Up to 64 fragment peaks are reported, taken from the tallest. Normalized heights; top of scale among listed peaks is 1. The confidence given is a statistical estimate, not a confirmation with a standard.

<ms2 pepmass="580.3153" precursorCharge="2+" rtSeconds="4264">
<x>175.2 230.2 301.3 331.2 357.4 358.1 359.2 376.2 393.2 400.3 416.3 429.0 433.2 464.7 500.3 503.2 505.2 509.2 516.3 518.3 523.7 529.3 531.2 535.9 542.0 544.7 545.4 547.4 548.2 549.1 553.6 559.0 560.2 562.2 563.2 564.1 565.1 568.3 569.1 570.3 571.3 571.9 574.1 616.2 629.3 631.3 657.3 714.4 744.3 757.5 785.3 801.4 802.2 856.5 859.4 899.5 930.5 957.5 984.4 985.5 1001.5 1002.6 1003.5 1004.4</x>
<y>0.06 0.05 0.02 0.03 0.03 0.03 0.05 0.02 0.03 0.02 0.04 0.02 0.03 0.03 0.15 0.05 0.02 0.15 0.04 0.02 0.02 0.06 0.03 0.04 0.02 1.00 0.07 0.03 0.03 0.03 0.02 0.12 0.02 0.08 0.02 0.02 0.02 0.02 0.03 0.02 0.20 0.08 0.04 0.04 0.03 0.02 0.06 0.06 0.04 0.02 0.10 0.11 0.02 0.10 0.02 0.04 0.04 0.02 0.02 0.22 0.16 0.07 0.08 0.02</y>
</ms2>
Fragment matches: 175.2 y1; 331.2 a1; 358.1 y3-NH3; 359.2 b1; 416.3 b2; 503.2 y5; 516.3 a3; 571.3 precursor-H2O++; 616.2 y6; 629.3 a4; 657.3 b4; 714.4 b5; 744.3 y7; 785.3 b6; 801.4 y8; 802.2 y8 iso1; 856.5 b7; 985.5 b8
Peptide: [+229.1629]-EGQLGAAER
Certainty: 99%
Formula: C45[13C]4H83N14[15N]O17
Precursor mass error: -3.1 ppm
Share of listed intensity explained: 30%
Source protein: Elongation factor 2 (Eef2, P05197)
Position in protein: 241-249
Organism: Rattus norvegicus

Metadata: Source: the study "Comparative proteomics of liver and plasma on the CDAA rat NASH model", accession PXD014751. organism=Rattus norvegicus. The sample was digested using trypsin. Note that the data were acquired on Orbitrap Fusion Lumos with CID fragmentation. Fragment m/z values are accurate only to about 0.5.